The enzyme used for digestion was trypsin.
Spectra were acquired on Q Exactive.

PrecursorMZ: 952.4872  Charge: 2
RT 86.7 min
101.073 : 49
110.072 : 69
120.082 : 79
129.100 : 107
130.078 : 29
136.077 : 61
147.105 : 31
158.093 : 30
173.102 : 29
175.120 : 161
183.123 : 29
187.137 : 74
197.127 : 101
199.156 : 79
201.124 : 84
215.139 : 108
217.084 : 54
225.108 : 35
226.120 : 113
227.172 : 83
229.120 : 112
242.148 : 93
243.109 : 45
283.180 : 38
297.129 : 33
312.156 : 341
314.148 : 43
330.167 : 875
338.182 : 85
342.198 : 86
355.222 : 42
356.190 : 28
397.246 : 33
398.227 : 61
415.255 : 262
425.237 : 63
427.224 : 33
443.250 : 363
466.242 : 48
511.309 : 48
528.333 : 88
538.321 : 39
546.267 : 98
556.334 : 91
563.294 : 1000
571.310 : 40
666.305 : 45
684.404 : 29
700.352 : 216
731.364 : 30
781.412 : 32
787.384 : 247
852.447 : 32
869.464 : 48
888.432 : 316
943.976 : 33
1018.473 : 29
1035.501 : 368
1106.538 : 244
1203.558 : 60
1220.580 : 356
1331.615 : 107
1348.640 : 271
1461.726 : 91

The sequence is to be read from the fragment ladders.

The precursor ion at m/z 952.4872 carries charge 2+, so its neutral mass is 1902.960 Da.

y fragments, read from the C-terminus, starting with one water and one proton (19.018):
y1 175.120: +156.102 = R
y2 338.182: +163.062 = Y
y3 466.242: +128.060 = Q
y4 563.294: +97.052 = P
y5 700.352: +137.058 = H
y6 787.384: +87.032 = S
y7 888.432: +101.048 = T
y8 1035.501: +147.069 = F
y9 1106.538: +71.037 = A
y10 1220.580: +114.042 = N
y11 1348.640: +128.060 = Q
y12 1461.726: +113.086 = L/I
What is left from the last y ion to MH+: 442.24 = a gap of unknown composition

b series, N-terminal residue first, counted from a proton (1.007):
b2 215.139: +214.132 = a gap consistent with L/I + T
b3 330.167: +115.028 = D
b4 443.250: +113.083 = L/I
b5 556.334: +113.084 = L/I

Reading, N- to C-terminus: (214.132 Da)DLLQNAFTSHPQYR (unresolved stretches are given as masses). Mass does not tell L from I, so L stands for either.

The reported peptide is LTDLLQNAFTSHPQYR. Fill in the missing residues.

LT weighs 214.132, for the gap of 214.132.
Its calculated mass is 1902.959 Da, and the precursor gives 1902.960.

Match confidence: 99%
What each peak is: 110.072 is immonium H; 120.082 is immonium F; 136.077 is immonium Y; 158.093 is y1-NH3; 175.120 is y1; 197.127 is b2-H2O; 201.124 is internal DL-CO; 215.139 is b2; 217.084 is internal TD; 226.120 is internal PQ; 229.120 is internal DL; 242.148 is internal LQ; 243.109 is internal QN; 312.156 is b3-H2O; 314.148 is internal QNA; 330.167 is b3; 338.182 is y2; 356.190 is internal LQN; 415.255 is a4; 425.237 is b4-H2O; 443.250 is b4; 466.242 is y3; 538.321 is b5-H2O; 546.267 is y4-NH3; 556.334 is b5; 563.294 is y4; 666.305 is y11-NH3++; 700.352 is y5; 731.364 is y12++; 781.412 is b7-NH3; 787.384 is y6; 852.447 is b8-NH3; 888.432 is y7; 943.976 is precursor-NH3++; 1018.473 is y8-NH3; 1035.501 is y8; 1106.538 is y9; 1203.558 is y10-NH3; 1220.580 is y10; 1331.615 is y11-NH3; 1348.640 is y11; 1461.726 is y12